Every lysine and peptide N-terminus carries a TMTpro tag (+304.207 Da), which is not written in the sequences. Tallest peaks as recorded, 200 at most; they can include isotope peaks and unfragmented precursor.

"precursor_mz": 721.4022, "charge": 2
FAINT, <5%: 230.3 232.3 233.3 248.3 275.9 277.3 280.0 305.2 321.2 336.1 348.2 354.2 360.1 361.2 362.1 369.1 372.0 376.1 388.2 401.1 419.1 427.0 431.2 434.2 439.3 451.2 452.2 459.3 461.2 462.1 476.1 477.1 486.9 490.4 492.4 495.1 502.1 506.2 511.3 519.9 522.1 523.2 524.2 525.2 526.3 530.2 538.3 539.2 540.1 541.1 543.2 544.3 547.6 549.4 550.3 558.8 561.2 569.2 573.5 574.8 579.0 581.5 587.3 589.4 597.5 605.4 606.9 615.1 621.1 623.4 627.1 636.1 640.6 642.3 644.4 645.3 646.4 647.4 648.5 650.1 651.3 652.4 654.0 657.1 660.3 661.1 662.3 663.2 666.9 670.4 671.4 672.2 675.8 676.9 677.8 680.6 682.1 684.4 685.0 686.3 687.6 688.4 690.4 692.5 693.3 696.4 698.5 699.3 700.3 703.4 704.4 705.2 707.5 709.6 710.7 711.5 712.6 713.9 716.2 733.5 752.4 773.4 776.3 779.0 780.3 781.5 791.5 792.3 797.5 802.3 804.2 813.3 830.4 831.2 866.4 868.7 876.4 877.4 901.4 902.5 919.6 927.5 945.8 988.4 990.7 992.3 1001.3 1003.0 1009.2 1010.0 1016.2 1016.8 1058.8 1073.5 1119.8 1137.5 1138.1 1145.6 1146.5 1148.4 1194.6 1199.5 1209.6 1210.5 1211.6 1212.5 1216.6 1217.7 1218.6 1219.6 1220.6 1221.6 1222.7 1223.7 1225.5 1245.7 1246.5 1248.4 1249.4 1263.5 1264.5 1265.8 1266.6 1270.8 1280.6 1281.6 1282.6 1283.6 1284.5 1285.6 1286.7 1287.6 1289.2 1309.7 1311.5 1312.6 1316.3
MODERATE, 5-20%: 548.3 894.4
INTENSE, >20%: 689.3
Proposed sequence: M(+15.99)AQENPK (prob. 0.90)
PTMs: oxidation on M1
Monoisotopic mass: 1440.7892 Da
Mass error: +0.5 ppm
Matched intensity: 14%
Bonds covered: 3 of 6
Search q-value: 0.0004
Residues the ladder does not order: A2-E4, P6-K7
Matched peaks: 548.3 (y2); 549.4 (y2 M+1); 662.3 (y3); 663.2 (y3 M+1); 712.6 (precursor-18(2+)); 780.3 (b4); 781.5 (b4 M+1); 894.4 (b5); 990.7 (y6)

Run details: Sample source (organism): Mus musculus. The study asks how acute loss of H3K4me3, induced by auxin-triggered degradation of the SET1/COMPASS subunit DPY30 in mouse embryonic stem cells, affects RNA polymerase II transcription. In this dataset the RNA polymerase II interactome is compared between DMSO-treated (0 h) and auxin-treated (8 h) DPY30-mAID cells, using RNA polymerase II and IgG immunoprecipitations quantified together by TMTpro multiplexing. Sample details: strain: E14 embryonic stem cells, DPY30-mAID; material: cells; extract: immunoprecipitate; mixed conditions: vehicle (DMSO) 0 h and auxin 8 h; anti-RNA polymerase II and IgG control pull-downs. Digestion was done with trypsin. Spectra from Orbitrap Fusion Lumos, fragmentation method CID. Fragment masses are of low resolution, good to about 0.5 m/z.